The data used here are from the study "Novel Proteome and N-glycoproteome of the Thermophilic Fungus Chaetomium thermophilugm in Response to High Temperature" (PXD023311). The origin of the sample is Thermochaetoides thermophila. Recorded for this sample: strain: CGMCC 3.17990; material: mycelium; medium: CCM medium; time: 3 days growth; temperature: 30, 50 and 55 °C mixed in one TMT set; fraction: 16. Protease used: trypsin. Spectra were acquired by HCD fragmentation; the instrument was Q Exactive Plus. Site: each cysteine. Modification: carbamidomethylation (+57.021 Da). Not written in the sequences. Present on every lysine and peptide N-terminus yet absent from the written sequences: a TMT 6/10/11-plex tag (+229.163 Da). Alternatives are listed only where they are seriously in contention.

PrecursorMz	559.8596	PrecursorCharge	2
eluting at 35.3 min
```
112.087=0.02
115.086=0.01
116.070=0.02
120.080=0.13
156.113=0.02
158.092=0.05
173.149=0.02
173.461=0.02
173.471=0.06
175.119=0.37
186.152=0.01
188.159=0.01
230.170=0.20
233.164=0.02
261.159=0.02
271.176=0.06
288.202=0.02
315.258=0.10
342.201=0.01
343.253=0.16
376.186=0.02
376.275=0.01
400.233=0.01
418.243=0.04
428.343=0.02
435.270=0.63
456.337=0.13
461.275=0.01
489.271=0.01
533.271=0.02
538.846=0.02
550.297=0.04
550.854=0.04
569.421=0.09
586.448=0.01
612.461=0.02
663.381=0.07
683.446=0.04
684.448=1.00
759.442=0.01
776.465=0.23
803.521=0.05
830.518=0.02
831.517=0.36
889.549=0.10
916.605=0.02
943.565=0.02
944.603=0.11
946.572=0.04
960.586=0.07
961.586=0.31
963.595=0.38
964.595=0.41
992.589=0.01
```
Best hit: ILLDFLR
P(correct): 99%
Modifications: only the fixed ones; Formula: C51[13C]4H92N11[15N]O12; Calculated mass: 1117.7062 Da; Mass error: -1.4 ppm; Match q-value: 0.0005; Protein match: GTPase activator-like protein (CTHT_0061860, G0SFF5); Protein positions: 355-361; Residues the ladder does not order: none
Assigned peaks:
175.119,y1
288.202,y2
435.270,y3
550.297,y4
663.381,y5
776.465,y6
343.253,b1
456.337,b2
569.421,b3
684.448,b4
831.517,b5
944.603,b6
158.092,y1-NH3
271.176,y2-NH3
418.243,y3-NH3
533.271,y4-NH3
759.442,y6-NH3
315.258,a1
428.343,a2
803.521,a5
916.605,a6
550.854,precursor-H2O²⁺
233.164,internal-FL-CO
261.159,internal-FL
342.201,internal-LLD
376.186,internal-LDF
489.271,internal-LLDF
112.087,imm(R-NH3)
120.080,imm(F)
230.170,whole tag